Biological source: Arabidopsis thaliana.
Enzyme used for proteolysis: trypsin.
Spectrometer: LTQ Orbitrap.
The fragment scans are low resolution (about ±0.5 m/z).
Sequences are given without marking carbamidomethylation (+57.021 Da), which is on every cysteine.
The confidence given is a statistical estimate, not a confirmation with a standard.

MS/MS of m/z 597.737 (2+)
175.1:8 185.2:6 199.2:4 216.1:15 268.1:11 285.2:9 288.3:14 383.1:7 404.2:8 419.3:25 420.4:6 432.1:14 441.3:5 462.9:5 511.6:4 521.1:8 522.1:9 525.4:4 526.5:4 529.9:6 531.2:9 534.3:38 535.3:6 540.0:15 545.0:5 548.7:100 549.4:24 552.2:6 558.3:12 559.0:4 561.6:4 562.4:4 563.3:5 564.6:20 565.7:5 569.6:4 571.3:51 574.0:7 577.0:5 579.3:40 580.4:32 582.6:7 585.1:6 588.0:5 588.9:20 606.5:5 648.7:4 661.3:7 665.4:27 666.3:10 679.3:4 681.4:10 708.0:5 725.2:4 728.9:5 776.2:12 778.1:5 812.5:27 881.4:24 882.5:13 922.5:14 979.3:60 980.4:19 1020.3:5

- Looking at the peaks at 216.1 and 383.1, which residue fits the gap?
  Here the gap is 167.0, a match for serine (S) with phosphorylation with its residue mass of 167.0.

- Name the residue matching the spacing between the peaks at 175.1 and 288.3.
  The gap comes to 113.2. The residue that fits is leucine or isoleucine (L/I), residue mass 113.1.

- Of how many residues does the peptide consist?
  9 residues in total.

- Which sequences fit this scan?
  SQS[Phospho]FMDMIR
Estimated confidence: secure, 99%

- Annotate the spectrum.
  175.1 = y1, 199.2 = b2-NH3, 216.1 = b2, 268.1 = y4²⁺, 285.2 = b3-H3PO4, 288.3 = y2, 383.1 = b3, 419.3 = y3, 420.4 = y3 13C, 432.1 = b4-H3PO4, 441.3 = y7-H3PO4²⁺, 534.3 = y4, 535.3 = y4 13C, 548.7 = prec-H3PO4²⁺, 563.3 = b5-H3PO4, 588.9 = prec-H2O²⁺, 661.3 = b5, 665.4 = y5, 666.3 = y5 13C, 776.2 = b6, 812.5 = y6, 881.4 = y7-H3PO4, 882.5 = y7-H3PO4 13C, 922.5 = b8-H3PO4, 979.3 = y7, 980.4 = y7 13C, 1020.3 = b8

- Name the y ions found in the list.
  y1, y2, y3, y4, y5, y6 and y7.